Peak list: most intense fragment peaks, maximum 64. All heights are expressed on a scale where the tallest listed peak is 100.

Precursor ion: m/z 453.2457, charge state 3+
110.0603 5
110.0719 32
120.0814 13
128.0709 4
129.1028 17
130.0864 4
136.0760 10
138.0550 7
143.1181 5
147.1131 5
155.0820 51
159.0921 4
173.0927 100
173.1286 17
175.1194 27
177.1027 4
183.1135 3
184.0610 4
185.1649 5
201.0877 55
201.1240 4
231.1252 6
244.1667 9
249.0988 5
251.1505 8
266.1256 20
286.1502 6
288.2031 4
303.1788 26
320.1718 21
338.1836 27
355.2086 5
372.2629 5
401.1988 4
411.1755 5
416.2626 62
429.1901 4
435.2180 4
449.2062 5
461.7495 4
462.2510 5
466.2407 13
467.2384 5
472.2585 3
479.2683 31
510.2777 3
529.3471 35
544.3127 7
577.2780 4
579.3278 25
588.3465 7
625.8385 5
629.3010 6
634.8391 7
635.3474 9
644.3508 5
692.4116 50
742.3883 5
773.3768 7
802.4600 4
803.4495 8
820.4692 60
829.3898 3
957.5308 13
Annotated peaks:
175.12	y1
303.18	y2
416.26	y3
529.35	y4
692.41	y5
820.47	y6
957.53	y7
479.27	y7++
579.33	y9++
201.09	b2
829.39	b7
286.15	y2-NH3
803.45	y6-NH3
634.84	y10-H2O++
173.09	a2
173.13	SI-CO internal
183.11	SI-H2O internal
201.12	SI internal
251.15	IH internal
266.13	HQ internal
320.17	SIH-H2O internal
338.18	SIH internal
429.19	HQY internal
466.24	SIHQ internal
110.07	imm(H)
136.08	imm(Y)
Candidates:
1. AESIHQYLLQR, 0.99
Elemental formula: C60H96N18O18
Precursor mass error: +0.2 ppm
Explained intensity: 72%
Backbone bonds with an ion: 8 of 10
Protein: Puromycin-sensitive aminopeptidase (NPEPPS, P55786)
Species: Homo sapiens

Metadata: The origin of the sample is Homo sapiens. MS/MS fragmentation: HCD.